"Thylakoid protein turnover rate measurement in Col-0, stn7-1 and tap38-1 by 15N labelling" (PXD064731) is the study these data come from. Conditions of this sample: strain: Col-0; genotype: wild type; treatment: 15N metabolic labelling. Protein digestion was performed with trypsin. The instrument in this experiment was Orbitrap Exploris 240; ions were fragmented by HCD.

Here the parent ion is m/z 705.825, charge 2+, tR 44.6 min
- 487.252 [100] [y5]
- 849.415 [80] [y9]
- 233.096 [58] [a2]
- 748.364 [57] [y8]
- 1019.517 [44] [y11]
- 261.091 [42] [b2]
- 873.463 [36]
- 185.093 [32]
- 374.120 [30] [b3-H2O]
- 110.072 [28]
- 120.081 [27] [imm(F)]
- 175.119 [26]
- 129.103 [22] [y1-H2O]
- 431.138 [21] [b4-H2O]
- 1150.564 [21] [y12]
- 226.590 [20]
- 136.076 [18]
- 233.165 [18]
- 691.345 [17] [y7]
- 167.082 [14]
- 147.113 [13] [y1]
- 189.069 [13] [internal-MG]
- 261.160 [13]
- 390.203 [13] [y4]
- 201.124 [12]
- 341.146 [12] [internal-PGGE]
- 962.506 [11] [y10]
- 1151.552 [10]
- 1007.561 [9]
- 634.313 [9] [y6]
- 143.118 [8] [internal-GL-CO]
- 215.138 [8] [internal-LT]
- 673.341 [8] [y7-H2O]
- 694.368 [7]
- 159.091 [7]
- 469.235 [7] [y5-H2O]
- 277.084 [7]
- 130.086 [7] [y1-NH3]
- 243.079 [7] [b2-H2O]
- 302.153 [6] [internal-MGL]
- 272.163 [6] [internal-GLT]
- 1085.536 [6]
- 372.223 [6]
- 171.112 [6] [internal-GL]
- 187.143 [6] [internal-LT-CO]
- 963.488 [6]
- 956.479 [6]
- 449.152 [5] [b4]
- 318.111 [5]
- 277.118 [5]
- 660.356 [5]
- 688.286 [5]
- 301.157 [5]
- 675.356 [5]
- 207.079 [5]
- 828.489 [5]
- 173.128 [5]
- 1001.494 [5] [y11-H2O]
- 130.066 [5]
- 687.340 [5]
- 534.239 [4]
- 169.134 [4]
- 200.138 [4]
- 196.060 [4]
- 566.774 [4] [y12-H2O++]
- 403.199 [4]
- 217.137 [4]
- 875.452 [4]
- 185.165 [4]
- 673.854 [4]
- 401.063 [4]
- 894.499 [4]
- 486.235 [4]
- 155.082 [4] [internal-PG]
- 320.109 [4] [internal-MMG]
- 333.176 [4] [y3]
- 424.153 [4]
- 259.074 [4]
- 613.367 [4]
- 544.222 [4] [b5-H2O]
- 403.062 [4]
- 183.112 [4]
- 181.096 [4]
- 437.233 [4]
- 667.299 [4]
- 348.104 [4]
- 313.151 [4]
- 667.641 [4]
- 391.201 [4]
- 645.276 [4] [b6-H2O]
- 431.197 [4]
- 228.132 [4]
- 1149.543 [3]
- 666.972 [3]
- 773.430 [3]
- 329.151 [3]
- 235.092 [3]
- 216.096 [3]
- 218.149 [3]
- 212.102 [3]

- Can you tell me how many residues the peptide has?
  The peptide is 14 residues long.

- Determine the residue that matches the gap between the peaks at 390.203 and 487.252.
  The step is 97.049; proline (P) has residue mass 97.053 and matches it.

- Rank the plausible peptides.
  1. EMMGLTGGFPGGEK [confident, 99%]

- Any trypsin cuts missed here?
  No missed cleavages.

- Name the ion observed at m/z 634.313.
  m/z 634.313 is assigned as y6, that is, the last 6 residues (FPGGEK), charge 1+.

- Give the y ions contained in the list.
  y1, y3, y4, y5, y6, y7, y8, y9, y10, y11 and y12.